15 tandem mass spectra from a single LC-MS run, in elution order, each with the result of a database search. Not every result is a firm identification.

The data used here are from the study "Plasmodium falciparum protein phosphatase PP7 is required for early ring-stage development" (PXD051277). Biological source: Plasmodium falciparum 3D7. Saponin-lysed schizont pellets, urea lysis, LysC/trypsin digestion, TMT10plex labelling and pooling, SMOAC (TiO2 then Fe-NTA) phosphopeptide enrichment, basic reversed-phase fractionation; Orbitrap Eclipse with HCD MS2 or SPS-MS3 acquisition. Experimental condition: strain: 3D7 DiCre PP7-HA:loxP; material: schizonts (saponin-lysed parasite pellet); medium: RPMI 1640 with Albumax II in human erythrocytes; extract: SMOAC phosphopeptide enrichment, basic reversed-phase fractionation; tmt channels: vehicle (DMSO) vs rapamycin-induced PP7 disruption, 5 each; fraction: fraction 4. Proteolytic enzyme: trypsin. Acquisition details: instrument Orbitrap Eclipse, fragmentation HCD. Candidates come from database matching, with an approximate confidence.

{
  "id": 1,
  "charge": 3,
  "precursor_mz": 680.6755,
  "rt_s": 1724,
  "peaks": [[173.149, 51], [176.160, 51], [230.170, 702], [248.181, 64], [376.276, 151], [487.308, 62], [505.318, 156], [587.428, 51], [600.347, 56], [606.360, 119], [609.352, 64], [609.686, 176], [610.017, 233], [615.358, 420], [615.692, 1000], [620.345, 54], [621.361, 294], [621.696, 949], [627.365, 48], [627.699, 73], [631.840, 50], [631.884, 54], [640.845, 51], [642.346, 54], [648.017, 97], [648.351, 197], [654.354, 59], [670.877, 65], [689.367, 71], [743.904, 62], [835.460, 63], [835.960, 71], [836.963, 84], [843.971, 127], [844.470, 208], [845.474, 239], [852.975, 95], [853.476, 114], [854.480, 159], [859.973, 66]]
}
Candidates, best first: {"(tmt)-K(tmt)QS(ph)NTRS(ph)DEK(tmt)": "65%", "(tmt)-K(tmt)QSNT(ph)RS(ph)DEK(tmt)": "30%"}
Peak labels (top candidate):
  230.170 whole tag
  376.276 y1
  487.308 y2-H2O
  505.318 y2
  587.428 b1
  620.345 y3
  648.017 precursor-H3PO4(3+)
  648.351 precursor-H3PO4(3+) 13C
  689.367 y4-H3PO4
  845.474 y5-H3PO4
  854.480 a3

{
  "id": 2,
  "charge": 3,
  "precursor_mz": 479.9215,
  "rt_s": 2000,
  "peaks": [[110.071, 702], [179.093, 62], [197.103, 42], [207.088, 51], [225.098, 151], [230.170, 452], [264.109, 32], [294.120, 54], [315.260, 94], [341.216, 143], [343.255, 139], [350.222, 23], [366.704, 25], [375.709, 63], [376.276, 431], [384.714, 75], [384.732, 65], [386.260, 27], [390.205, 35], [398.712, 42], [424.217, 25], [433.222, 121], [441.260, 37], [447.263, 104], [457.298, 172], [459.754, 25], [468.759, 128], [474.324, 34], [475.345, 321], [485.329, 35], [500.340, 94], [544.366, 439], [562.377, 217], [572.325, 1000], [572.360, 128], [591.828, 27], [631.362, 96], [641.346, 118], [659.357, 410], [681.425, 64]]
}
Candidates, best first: {"(tmt)-INDSHS(ph)VK(tmt)": "99%"}
Matched intensity: 82%
Bond coverage: 7 of 7
Peak labels:
  110.071 H immonium
  197.103 SH-CO internal
  207.088 SH-H2O internal
  225.098 SH internal
  230.170 whole tag
  315.260 a1
  341.216 y4-H3PO4(2+)
  343.255 b1
  376.276 y1
  384.732 y5-H3PO4(2+)
  390.205 y4(2+)
  398.712 b5(2+)
  433.222 b6-H3PO4(2+)
  447.263 precursor-H3PO4(3+)
  457.298 b2
  475.345 y2
  544.366 y3-H3PO4
  572.325 b3
  631.362 a4
  641.346 b4-H2O
  659.357 b4
  681.425 y4-H3PO4

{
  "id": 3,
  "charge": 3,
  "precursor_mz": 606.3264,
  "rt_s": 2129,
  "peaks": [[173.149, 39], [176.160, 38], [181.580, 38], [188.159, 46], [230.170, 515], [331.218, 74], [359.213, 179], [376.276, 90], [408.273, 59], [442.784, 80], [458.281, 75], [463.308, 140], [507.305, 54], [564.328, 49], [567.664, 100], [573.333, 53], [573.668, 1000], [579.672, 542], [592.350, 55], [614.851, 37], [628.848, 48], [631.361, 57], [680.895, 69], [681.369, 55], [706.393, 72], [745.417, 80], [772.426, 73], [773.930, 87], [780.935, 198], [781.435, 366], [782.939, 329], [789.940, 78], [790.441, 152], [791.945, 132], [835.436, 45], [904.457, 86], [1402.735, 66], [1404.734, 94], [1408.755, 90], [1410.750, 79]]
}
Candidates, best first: {"(tmt)-EVK(tmt)S(ph)ENESK(tmt)": "99%"}
Matched intensity: 50%
Bond coverage: 8 of 8
Peak labels:
  230.170 whole tag
  331.218 a1
  359.213 b1
  376.276 y1
  408.273 b3(2+)
  442.784 b4-H3PO4(2+)
  458.281 b2
  463.308 y2
  507.305 b5-H3PO4(2+)
  564.328 b6-H3PO4(2+)
  573.668 precursor-H3PO4(3+)
  592.350 y3
  628.848 b7-H3PO4(2+)
  631.361 y7-H3PO4(2+)
  680.895 y8-H3PO4(2+)
  706.393 y4
  835.436 y5
  904.457 y6-H3PO4

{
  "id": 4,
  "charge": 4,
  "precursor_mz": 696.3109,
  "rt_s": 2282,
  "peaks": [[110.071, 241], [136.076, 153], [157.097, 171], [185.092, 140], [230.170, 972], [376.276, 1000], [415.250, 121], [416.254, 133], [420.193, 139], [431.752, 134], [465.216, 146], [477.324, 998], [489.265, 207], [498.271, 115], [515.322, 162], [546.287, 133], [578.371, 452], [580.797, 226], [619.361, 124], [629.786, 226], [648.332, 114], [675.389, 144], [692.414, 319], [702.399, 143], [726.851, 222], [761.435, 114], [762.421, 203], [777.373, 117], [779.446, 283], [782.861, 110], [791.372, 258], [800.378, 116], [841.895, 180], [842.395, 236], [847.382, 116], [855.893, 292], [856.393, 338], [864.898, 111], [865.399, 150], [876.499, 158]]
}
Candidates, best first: {"(tmt)-HRRNS(ph)DNS(ph)YEEEPSNTTK(tmt)": "55%", "(tmt)-HRRNS(ph)DNSYEEEPS(ph)NTTK(tmt)": "35%"}
Peak labels (top candidate):
  110.071 H immonium
  136.076 Y immonium
  157.097 PS-CO internal
  185.092 PS internal
  230.170 whole tag
  376.276 y1
  431.752 b5-H3PO4(2+)
  477.324 y2
  489.265 b6-H3PO4(2+)
  546.287 b7-H3PO4(2+)
  578.371 y3
  629.786 b8-H3PO4(2+)
  675.389 y4-NH3
  692.414 y4
  761.435 y5-H2O
  762.421 y5-NH3
  779.446 y5
  876.499 y6

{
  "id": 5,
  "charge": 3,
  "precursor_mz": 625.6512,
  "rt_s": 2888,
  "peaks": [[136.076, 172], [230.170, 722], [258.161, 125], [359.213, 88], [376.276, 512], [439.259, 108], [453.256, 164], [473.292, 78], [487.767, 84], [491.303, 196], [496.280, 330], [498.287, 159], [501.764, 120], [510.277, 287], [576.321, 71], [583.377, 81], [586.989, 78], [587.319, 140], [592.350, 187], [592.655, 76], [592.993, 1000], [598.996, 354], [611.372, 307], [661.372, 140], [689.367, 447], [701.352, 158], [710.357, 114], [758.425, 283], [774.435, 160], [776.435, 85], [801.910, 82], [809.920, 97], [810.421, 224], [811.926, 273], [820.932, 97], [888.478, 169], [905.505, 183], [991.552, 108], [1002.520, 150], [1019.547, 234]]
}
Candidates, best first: {"(tmt)-ERLYNNPS(ph)TDK(tmt)": "95%"}
Matched intensity: 68%
Bond coverage: 7 of 10
Peak labels:
  136.076 Y immonium
  230.170 whole tag
  258.161 b2(2+)
  359.213 b1
  376.276 y1
  453.256 b5(2+)
  473.292 y2-H2O
  491.303 y2
  498.287 b2-NH3
  501.764 b6-NH3(2+)
  510.277 b6(2+)
  592.350 y3
  592.993 precursor-H3PO4(3+)
  611.372 b3-NH3
  661.372 y4-H3PO4
  701.352 b10-H3PO4(2+)
  758.425 y5-H3PO4
  774.435 b4-NH3
  888.478 b5-NH3
  905.505 b5
  991.552 a6
  1002.520 b6-NH3
  1019.547 b6

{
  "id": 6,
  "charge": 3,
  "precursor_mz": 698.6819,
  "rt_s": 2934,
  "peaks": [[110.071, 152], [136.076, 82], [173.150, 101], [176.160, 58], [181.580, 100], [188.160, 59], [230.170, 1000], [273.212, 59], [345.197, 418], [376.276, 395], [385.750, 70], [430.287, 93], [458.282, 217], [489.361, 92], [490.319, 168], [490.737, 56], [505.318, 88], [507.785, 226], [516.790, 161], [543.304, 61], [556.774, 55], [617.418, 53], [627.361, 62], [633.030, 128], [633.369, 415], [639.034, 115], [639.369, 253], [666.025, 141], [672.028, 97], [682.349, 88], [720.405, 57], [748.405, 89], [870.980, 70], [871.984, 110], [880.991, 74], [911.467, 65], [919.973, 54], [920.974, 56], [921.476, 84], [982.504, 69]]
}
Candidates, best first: {"(tmt)-K(tmt)NS(ph)EDAYDGAEK(tmt)": "99%"}
Matched intensity: 42%
Bond coverage: 5 of 11
Peak labels:
  136.076 Y immonium
  230.170 whole tag
  376.276 y1
  385.750 b3-H3PO4(2+)
  505.318 y2
  507.785 b5-H3PO4(2+)
  543.304 b6-H3PO4(2+)
  556.774 b5(2+)
  666.025 precursor-H3PO4(3+)
  682.349 b8-H3PO4(2+)
  748.405 y5
  911.467 y6
  982.504 y7

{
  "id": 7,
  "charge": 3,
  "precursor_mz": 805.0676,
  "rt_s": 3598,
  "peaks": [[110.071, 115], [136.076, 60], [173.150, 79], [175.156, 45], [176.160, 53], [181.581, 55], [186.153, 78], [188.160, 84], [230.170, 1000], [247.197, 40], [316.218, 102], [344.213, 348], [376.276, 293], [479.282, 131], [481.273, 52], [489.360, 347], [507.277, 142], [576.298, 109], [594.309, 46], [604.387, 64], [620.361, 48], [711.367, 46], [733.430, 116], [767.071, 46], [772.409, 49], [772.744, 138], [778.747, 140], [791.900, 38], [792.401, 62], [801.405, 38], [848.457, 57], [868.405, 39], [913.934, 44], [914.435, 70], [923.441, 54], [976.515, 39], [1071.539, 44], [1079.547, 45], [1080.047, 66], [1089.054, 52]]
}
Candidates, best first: {"(tmt)-NYS(ph)YENK(tmt)QDEDIK(tmt)": "80%", "(tmt)-NYSY(ph)ENK(tmt)QDEDIK(tmt)": "20%"}
Peak labels (top candidate):
  136.076 Y immonium
  230.170 whole tag
  316.218 a1
  344.213 b1
  376.276 y1
  479.282 a2
  489.360 y2
  507.277 b2
  576.298 b3-H3PO4
  604.387 y3
  733.430 y4
  772.409 precursor-H3PO4(3+)
  791.900 b9-H3PO4(2+)
  792.401 b9-H3PO4(2+) 13C
  848.457 y5
  868.405 b5-H3PO4
  913.934 b11-H3PO4(2+)
  914.435 b11-H3PO4(2+) 13C
  976.515 y6

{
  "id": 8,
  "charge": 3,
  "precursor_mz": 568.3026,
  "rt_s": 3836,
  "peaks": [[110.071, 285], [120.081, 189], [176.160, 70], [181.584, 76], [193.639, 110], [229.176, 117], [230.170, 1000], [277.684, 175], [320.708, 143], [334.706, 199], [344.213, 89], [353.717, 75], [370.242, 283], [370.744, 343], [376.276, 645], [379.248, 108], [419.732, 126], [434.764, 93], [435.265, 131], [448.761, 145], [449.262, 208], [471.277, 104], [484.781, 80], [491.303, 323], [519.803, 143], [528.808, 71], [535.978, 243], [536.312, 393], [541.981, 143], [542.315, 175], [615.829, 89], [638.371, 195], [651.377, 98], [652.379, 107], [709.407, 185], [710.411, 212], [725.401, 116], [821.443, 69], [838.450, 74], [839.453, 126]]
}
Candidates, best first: {"(tmt)-RVS(ph)NVEAFDK(tmt)": "99%"}
Matched intensity: 45%
Bond coverage: 6 of 9
Peak labels:
  120.081 F immonium
  193.639 b1(2+)
  230.170 whole tag
  277.684 b3-H3PO4(2+)
  334.706 b4-H3PO4(2+)
  376.276 y1
  419.732 y5(2+)
  448.761 b6-H3PO4(2+)
  491.303 y2
  638.371 y3
  709.407 y4
  838.450 y5

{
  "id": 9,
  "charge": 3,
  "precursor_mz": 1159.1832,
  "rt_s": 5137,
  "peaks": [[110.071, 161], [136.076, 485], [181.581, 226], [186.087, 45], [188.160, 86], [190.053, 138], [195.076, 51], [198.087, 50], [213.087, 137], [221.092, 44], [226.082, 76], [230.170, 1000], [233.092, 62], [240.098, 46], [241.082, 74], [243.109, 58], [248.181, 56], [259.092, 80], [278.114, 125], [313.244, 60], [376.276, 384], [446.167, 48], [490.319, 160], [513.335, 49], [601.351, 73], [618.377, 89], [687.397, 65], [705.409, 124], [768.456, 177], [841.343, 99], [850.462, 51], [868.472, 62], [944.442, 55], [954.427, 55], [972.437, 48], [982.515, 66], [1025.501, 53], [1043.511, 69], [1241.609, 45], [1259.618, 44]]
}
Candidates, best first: {"(ac)-ADTNGRNSIVGQNY(ph)GAAYNQGGYNYSQNK(tmt)": "50%", "(ac)-ADTNGRNSIVGQNYGAAY(ph)NQGGYNYSQNK(tmt)": "35%"}
Peak labels (top candidate):
  136.076 Y immonium
  230.170 whole tag
  243.109 QGG internal
  278.114 GGY internal
  376.276 y1
  490.319 y2
  601.351 y3-NH3
  618.377 y3
  687.397 y4-H2O
  705.409 y4
  841.343 b8-NH3
  850.462 y5-H2O
  868.472 y5
  954.427 b9-NH3
  982.515 y6
  1241.609 y9-H2O
  1259.618 y9

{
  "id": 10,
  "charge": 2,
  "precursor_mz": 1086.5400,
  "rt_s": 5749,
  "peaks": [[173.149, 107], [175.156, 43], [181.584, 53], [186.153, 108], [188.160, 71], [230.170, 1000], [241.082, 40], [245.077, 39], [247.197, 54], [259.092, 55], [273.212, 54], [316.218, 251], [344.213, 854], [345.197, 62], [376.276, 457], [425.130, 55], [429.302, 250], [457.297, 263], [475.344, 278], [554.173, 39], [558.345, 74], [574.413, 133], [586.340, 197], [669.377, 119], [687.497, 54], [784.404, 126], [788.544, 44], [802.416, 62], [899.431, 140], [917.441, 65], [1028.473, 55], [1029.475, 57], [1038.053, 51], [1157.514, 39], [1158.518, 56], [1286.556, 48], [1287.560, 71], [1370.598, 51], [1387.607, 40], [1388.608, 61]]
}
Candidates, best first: {"(tmt)-NIET(ph)DDEEETLVVK(tmt)": "99%"}
Matched intensity: 84%
Bond coverage: 8 of 13
Peak labels:
  230.170 whole tag
  241.082 EE-H2O internal
  245.077 DE internal
  259.092 EE internal
  316.218 a1
  344.213 b1
  376.276 y1
  429.302 a2
  457.297 b2
  475.344 y2
  558.345 a3
  574.413 y3
  586.340 b3
  669.377 b4-H3PO4
  687.497 y4
  784.404 b5-H3PO4
  788.544 y5
  899.431 b6-H3PO4
  1028.473 b7-H3PO4
  1029.475 b7-H3PO4 13C
  1157.514 b8-H3PO4
  1286.556 b9-H3PO4
  1287.560 b9-H3PO4 13C
  1387.607 b10-H3PO4
  1388.608 b10-H3PO4 13C

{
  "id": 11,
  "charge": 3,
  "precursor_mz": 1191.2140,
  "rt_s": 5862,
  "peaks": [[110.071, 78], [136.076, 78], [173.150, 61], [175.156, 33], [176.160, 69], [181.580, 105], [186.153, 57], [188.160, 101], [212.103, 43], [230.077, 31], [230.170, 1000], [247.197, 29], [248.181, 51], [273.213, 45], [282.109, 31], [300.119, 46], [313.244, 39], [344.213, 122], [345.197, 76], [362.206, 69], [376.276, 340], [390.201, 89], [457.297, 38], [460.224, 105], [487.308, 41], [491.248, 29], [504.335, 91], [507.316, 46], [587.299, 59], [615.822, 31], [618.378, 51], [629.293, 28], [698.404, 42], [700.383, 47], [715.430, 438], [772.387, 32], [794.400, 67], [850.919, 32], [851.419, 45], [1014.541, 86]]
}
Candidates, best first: {"(tmt)-C(cam)TS(ph)SK(tmt)ENIEDNVS(ph)FVNDPSDPNQK(tmt)": "35%", "(tmt)-C(cam)TSS(ph)K(tmt)ENIEDNVS(ph)FVNDPSDPNQK(tmt)": "25%", "(tmt)-C(cam)TS(ph)S(ph)K(tmt)ENIEDNVSFVNDPSDPNQK(tmt)": "25%"}
Peak labels (top candidate):
  230.170 whole tag
  282.109 DPS-H2O internal
  300.119 DPS internal
  362.206 a1
  376.276 y1
  390.201 b1
  487.308 y2-NH3
  491.248 b2
  504.335 y2
  618.378 y3
  698.404 y4-NH3
  715.430 y4
  1014.541 y7

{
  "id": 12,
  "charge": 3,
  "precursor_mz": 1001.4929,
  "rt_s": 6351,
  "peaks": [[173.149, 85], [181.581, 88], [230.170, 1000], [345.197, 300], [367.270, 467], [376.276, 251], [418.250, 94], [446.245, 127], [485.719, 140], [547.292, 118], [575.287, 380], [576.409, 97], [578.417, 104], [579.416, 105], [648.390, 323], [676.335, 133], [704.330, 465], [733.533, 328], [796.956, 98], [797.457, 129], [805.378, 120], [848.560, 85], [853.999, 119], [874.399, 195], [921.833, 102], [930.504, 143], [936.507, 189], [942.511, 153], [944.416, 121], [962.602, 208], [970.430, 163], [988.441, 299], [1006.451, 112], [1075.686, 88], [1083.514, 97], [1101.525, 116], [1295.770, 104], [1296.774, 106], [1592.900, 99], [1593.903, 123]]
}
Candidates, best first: {"(tmt)-DTEETS(ph)NIILS(ph)DGYINDK(tmt)K(tmt)": "98%"}
Matched intensity: 76%
Bond coverage: 11 of 18
Peak labels:
  230.170 whole tag
  345.197 b1
  367.270 y2(2+)
  376.276 y1
  418.250 a2
  446.245 b2
  547.292 a3
  575.287 b3
  648.390 y7(2+)
  676.335 a4
  704.330 b4
  733.533 y2
  796.956 y10-H3PO4(2+)
  797.457 y10-H3PO4(2+) 13C
  805.378 b5
  848.560 y3
  874.399 b6-H3PO4
  962.602 y4
  988.441 b7-H3PO4
  1075.686 y5
  1101.525 b8-H3PO4
  1295.770 y7
  1296.774 y7 13C
  1592.900 y10-H3PO4
  1593.903 y10-H3PO4 13C

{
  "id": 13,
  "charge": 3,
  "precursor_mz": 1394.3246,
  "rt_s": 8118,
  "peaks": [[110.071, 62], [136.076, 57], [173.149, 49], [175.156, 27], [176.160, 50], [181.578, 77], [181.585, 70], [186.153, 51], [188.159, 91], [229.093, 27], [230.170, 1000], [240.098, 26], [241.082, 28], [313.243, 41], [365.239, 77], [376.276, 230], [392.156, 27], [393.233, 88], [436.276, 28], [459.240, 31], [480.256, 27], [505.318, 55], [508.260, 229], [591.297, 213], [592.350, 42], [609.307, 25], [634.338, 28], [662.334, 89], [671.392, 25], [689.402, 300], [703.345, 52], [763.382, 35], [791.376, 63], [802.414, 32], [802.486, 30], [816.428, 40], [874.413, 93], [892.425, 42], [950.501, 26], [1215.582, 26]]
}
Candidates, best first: {"(tmt)-YDT(ph)AETLNNY(ph)IVNIDEDNK(tmt)YEENLPSEK(tmt)": "40%", "(tmt)-YDT(ph)AETLNNYIVNIDEDNK(tmt)Y(ph)EENLPSEK(tmt)": "35%"}
Peak labels (top candidate):
  136.076 Y immonium
  229.093 NN internal
  230.170 whole tag
  365.239 a1
  376.276 y1
  393.233 b1
  505.318 y2
  508.260 b2
  591.297 b3-H3PO4
  592.350 y3
  662.334 b4-H3PO4
  671.392 y4-H2O
  689.402 y4
  791.376 b5-H3PO4
  802.486 y5
  892.425 b6-H3PO4

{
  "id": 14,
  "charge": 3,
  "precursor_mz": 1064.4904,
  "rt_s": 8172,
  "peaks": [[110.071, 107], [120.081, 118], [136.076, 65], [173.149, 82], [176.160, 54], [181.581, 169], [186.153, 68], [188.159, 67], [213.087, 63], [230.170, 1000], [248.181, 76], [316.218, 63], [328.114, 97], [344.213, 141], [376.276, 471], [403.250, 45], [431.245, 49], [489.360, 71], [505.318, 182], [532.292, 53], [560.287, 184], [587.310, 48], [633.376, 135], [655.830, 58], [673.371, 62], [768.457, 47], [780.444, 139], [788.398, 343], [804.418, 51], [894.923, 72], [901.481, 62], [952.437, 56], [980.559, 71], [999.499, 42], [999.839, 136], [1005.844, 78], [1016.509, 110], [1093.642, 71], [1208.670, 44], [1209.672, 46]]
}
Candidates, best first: {"(tmt)-NSELDIDRS(ph)S(ph)FNTDDLSLFQEK(tmt)": "45%", "(tmt)-NSELDIDRS(ph)SFNT(ph)DDLSLFQEK(tmt)": "30%", "(tmt)-NSELDIDRSS(ph)FNT(ph)DDLSLFQEK(tmt)": "20%"}
Peak labels (top candidate):
  120.081 F immonium
  230.170 whole tag
  316.218 a1
  344.213 b1
  376.276 y1
  403.250 a2
  431.245 b2
  505.318 y2
  532.292 a3
  560.287 b3
  633.376 y3
  673.371 b4
  780.444 y4
  788.398 b5
  901.481 b6
  980.559 y6
  1016.509 b7
  1093.642 y7
  1208.670 y8
  1209.672 y8 13C

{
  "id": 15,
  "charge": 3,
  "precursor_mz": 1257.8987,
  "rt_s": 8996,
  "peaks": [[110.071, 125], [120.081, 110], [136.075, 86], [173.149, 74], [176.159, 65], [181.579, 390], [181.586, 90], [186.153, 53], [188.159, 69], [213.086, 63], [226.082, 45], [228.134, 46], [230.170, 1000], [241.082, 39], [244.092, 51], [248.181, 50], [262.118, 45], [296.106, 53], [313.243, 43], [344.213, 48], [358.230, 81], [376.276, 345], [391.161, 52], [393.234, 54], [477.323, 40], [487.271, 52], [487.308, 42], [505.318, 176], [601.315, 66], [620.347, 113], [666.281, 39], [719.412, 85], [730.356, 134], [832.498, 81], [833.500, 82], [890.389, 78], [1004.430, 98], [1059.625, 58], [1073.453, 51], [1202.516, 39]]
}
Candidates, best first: {"(tmt)-QENEC(cam)NS(ph)QEETIFNEIC(cam)YDNILVDEK(tmt)": "65%", "(tmt)-QENEC(cam)NSQEETIFNEIC(cam)Y(ph)DNILVDEK(tmt)": "20%", "(tmt)-QENEC(cam)NSQEET(ph)IFNEIC(cam)YDNILVDEK(tmt)": "15%"}
Peak labels (top candidate):
  120.081 F immonium
  136.075 Y immonium
  230.170 whole tag
  358.230 b1
  376.276 y1
  391.161 FNE internal
  487.271 b2
  487.308 y2-H2O
  505.318 y2
  601.315 b3
  620.347 y3
  719.412 y4
  730.356 b4
  832.498 y5
  833.500 y5 13C
  890.389 b5
  1004.430 b6
  1059.625 y7
  1073.453 b7-H3PO4